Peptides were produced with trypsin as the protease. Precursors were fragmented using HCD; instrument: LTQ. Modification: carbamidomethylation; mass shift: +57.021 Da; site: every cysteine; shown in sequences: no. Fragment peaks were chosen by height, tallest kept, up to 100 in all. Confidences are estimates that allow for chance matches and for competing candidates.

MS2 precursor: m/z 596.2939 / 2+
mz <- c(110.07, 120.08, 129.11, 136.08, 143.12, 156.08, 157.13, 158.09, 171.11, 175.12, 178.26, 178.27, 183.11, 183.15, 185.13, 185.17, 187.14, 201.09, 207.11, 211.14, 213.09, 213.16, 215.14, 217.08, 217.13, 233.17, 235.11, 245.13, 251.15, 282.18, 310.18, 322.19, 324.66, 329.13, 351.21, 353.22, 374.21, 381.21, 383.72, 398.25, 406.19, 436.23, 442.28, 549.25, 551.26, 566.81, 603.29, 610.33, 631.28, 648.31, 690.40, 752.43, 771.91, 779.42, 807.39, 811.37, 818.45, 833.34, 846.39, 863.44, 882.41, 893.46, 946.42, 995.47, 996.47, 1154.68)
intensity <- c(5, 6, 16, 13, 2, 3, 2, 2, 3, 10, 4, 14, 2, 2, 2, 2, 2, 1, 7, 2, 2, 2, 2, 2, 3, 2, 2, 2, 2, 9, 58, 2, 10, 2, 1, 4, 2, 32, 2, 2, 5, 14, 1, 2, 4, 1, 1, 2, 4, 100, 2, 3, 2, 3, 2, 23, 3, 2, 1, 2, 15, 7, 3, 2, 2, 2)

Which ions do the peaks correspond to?
immonium F (120.08); immonium Y (136.08); internal VA-28 (143.12); y1-17 (158.09); internal VA (171.11); y1 (175.12); a2 (183.11); internal AY-28 (207.11); internal PD (213.09); internal AY (235.11); a3 (282.18); b3 (310.18); y2 (322.19); y5^2 (324.66); a4 (353.22); b4 (381.21); y6^2 (406.19); y3 (436.23); y4 (551.26); y5-17 (631.28); y5 (648.31); y6 (811.37); y7 (882.41)

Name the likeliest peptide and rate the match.
[Gln->pyro-Glu]-QVVAYPDNFR
Probability: 99%

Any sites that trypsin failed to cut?
Missed cleavages: none.